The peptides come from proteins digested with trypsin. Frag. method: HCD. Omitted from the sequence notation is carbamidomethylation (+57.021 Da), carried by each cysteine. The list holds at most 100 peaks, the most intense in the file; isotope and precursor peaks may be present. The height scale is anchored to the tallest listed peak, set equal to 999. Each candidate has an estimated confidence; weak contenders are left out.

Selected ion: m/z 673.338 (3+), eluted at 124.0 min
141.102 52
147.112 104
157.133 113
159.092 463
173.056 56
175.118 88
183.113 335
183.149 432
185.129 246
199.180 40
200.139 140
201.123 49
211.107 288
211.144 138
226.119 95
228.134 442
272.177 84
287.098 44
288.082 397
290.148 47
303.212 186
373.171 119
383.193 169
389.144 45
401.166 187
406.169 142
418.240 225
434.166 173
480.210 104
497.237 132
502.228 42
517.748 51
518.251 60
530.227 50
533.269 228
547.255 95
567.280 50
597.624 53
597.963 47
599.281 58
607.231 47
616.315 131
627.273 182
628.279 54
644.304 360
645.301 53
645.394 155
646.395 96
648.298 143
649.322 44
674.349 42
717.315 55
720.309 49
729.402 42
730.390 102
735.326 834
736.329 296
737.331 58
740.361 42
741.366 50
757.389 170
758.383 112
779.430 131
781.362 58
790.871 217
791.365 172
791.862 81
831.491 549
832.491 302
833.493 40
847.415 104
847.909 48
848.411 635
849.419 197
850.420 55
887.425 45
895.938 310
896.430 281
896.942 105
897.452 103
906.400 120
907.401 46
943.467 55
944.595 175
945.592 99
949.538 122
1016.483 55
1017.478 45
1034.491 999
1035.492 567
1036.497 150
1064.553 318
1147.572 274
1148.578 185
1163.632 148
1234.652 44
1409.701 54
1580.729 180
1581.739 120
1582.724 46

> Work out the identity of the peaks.
1034.491 y8 | 735.326 y6 | 848.411 y7 | 1035.492 y8 isotope | 159.092 Imm-W | 228.134 b2 | 183.149 int PI-CO | 644.304 int PIGDNF | 183.113 int LS-H2O | 895.938 y15 2+ | 736.329 y6 isotope | 211.107 b2-NH3 | 1147.572 y9 | 533.269 y4 | 418.240 y3 | 790.871 y13 2+ | 849.419 y7 isotope | 303.212 y2 | 1148.578 y9 isotope | 1580.729 y13 | 434.166 int GDNF | 791.365 y13 2+ isotope | 383.193 int PIGD | 1036.497 y8 2nd isotope | 648.298 y5 | 200.139 a2 | 211.144 int PI | 497.237 int PIGDN | 1581.739 y13 isotope | 847.415 y14 2+ | 147.112 y1 | 791.862 y13 2+ 2nd isotope | 518.251 y8 2+ isotope | 737.331 y6 2nd isotope | 173.056 int GD | 850.420 y7 2nd isotope | 717.315 y6-H2O | 1016.483 y8-H2O | 597.624 y15 3+ | 517.748 y8 2+ | 201.123 int LS | 847.909 y14 2+ isotope | 597.963 y15 3+ isotope | 887.425 y15-NH3 2+ | 1017.478 y8-H2O isotope | 287.098 int GDN | 502.228 int WLSD

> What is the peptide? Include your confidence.
LNPIGDNFIWLSDDDRK (confidence 99%)